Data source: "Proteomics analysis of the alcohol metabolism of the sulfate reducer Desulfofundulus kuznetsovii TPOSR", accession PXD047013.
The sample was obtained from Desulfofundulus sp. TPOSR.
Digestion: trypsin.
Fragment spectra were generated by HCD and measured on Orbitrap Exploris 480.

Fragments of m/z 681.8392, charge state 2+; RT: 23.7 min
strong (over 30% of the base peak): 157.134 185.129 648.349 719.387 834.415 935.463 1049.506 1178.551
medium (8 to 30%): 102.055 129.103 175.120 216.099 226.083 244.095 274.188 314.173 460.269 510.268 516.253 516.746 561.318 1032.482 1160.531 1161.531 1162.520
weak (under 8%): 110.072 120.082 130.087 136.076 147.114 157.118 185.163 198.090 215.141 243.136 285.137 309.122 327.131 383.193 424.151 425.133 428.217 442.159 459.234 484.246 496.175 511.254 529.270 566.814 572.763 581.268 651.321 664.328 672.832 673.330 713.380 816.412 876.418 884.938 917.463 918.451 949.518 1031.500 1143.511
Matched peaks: 102.06 [immonium E], 157.13 [a2], 175.12 [y1], 185.13 [b2], 198.09 [internal NT-H2O], 215.14 [internal LE-CO], 216.10 [internal NT], 226.08 [internal EN-H2O], 243.14 [internal LE], 244.10 [internal EN], 274.19 [y2], 314.17 [b3], 428.22 [b4], 459.23 [y8-H2O++], 460.27 [y3], 511.25 [b5-H2O], 516.25 [y9-H2O++], 516.75 [y9-NH3++], 561.32 [y4], 581.27 [y10-NH3++], 648.35 [y5], 672.83 [precursor-H2O++], 673.33 [precursor-NH3++], 719.39 [y6], 816.41 [y7-H2O], 834.42 [y7], 935.46 [y8], 1031.50 [y9-H2O], 1032.48 [y9-NH3], 1049.51 [y9], 1160.53 [y10-H2O], 1161.53 [y10-NH3], 1178.55 [y10]
Best candidate: ALENTDASTWVR
ID confidence: 0.99
Modifications: none; Error: +4.6 ppm; Cleavages seen: 10 of 11; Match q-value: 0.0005; From protein: Immunoglobulin-like domain of spore germination (SAMN02745219_01996, A0A1M6HEX4); Order taken from the database: A1-L2